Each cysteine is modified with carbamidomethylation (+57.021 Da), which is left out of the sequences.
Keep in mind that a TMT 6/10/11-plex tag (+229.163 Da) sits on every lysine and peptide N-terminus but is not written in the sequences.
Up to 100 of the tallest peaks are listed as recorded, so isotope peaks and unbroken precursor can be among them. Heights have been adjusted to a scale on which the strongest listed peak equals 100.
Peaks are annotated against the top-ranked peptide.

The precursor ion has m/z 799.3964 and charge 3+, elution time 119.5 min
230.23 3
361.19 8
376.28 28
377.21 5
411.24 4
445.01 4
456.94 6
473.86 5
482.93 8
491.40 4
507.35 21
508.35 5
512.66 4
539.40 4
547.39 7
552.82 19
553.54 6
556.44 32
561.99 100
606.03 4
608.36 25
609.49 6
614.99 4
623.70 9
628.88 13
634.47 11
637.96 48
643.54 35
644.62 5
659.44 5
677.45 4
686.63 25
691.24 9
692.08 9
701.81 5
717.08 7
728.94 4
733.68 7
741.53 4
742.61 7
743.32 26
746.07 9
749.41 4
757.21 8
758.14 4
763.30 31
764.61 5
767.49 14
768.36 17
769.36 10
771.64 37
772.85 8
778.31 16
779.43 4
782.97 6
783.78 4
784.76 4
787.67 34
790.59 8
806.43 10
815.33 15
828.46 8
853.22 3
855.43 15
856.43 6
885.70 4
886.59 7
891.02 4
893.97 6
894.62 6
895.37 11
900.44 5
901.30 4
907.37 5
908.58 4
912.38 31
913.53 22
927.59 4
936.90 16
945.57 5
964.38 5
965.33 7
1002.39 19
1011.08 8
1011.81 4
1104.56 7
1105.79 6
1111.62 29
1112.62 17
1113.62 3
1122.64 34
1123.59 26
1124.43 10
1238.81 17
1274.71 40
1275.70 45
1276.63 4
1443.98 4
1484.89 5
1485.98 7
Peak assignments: y1 = 376.28 | y2 = 507.35 | y3 = 608.36 | y4 = 768.36 | y5 = 855.43 | y6 = 912.38 | y8 = 1122.64 | y8++ = 561.99 | y9++ = 643.54 | y10++ = 717.08 | b2 = 491.40 | b5 = 806.43 | b8 = 1111.62 | b8++ = 556.44 | b9 = 1274.71 | b9++ = 637.96 | b10++ = 686.63 | b11 = 1484.89 | b11++ = 743.32 | b12++ = 771.64 | b13++ = 815.33 | b16++ = 1011.08 | y8-H2O = 1104.56 | y8-H2O++ = 552.82 | y9-H2O++ = 634.47 | b9-H2O++ = 628.88 | b14++ or y6-NH3 = 895.37 | y1 iso1 = 377.21 | y2 iso1 = 508.35 | y3 iso1 = 609.49 | y4 iso1 = 769.36 | y5 iso1 = 856.43 | y6 iso1 = 913.53 | b8 iso1 = 1112.62 | y8 iso1 = 1123.59
Leading candidate: NFSLDTGM[+15.9949]YPLGSCTMK (99%)
Chemical formula: C98[13C]8H168N22[15N]2O32S3
Theoretical neutral mass: 2395.1628 Da
Share of listed intensity explained: 60%
Backbone bonds with an ion: 12 of 16
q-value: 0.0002
Order not fixed by the main ion series: N1-F2, S3-D5, T6-G7

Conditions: Source species: Paratrimastix pyriformis. Recorded for this sample: material: cells; tmt channels: differential centrifugation subcellular fractions (LOPIT). Protein cleavage by trypsin. These are CID spectra acquired on Orbitrap Fusion. Low-resolution MS/MS; allow 0.5 m/z on fragment masses.